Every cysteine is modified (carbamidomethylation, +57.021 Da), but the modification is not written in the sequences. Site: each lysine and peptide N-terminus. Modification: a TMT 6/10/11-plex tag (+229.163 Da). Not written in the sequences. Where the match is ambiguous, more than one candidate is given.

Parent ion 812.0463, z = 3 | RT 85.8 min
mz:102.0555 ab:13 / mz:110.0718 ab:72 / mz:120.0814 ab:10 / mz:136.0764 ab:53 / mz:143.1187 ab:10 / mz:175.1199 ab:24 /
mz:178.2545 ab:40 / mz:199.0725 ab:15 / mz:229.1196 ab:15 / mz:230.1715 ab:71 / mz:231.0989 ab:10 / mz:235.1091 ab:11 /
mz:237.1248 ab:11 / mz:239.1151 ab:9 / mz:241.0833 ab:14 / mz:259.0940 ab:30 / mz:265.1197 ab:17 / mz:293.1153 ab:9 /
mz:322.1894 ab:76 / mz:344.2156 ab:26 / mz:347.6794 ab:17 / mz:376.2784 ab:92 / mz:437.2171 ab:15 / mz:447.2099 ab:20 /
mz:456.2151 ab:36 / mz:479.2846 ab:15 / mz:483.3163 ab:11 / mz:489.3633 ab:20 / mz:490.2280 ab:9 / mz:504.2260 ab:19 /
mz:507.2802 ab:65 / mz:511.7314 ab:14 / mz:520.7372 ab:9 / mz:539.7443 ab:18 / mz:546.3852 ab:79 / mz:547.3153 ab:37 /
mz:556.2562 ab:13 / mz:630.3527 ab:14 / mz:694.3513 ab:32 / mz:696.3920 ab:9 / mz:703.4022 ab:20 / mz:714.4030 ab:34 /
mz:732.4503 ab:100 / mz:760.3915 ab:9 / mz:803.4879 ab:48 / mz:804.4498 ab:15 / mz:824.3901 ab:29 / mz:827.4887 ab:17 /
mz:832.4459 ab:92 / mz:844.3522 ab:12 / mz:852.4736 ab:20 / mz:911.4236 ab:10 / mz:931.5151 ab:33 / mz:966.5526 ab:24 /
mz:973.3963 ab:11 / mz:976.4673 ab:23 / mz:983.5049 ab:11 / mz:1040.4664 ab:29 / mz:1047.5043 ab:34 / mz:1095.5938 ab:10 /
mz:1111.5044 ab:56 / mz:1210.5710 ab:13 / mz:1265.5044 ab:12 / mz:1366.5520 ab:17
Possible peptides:
1. NYPVEVHTYEEYEDDFR (prob. 0.99)
PTMs: only the fixed ones | Calculated monoisotopic mass: 2433.0964 Da | Precursor error: +8.5 ppm | Explained intensity: 37% | From protein: Nitrate reductase gamma subunit (Dhaf_0256, B8G0Q5) | Location: 304-320 | Organism: Desulfitobacterium hafniense | Cleavage: one end was not made by the enzyme | Stretches of unproven order: P3-V4, Y9-E10, Y12-D14
Peak annotations:
* 102.06 = E immonium
* 110.07 = H immonium
* 120.08 = F immonium
* 136.08 = Y immonium
* 175.12 = y1
* 230.17 = tag ion
* 322.19 = y2
* 344.22 = b1
* 437.22 = y3
* 479.28 = a2
* 507.28 = b2
* 703.40 = b4
* 804.45 = a5
* 832.45 = b5
* 844.35 = y6
* 931.52 = b6
* 973.40 = y7
* 1265.50 = y9
* 1366.55 = y10

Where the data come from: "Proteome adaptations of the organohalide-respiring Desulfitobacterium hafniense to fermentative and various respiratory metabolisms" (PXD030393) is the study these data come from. Sample organism: Desulfitobacterium hafniense DCB-2. Recorded for this sample: strain: DCB-2; material: cells; extract: OFF-Gel peptide fraction; fraction: 01. Peptides were generated by digestion with trypsin. MS instrument: Orbitrap Fusion Lumos | fragmentation: HCD.